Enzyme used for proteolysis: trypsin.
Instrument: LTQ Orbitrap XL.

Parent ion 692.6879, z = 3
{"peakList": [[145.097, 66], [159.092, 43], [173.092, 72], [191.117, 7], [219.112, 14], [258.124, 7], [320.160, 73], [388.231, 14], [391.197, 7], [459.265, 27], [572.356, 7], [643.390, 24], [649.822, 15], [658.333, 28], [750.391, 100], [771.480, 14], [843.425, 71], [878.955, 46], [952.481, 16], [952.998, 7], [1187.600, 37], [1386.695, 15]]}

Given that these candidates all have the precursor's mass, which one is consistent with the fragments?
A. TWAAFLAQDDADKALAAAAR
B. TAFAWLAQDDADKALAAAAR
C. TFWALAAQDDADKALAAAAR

TAFAWLAQDDADKALAAAAR, candidate B.

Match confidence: 0.99
Fragment assignments:
* 145.097 = a2
* 159.092 = W immonium
* 173.092 = b2
* 191.117 = internal-AF-CO
* 219.112 = internal-AF
* 258.124 = internal-AW
* 320.160 = b3
* 388.231 = y4
* 391.197 = b4
* 459.265 = y5
* 572.356 = y6
* 643.390 = y7
* 649.822 = y13-NH3 2+
* 658.333 = y13 2+
* 750.391 = y15 2+
* 771.480 = y8
* 843.425 = y16 2+
* 878.955 = y17 2+
* 952.481 = y18 2+
* 1187.600 = y12
* 1386.695 = y14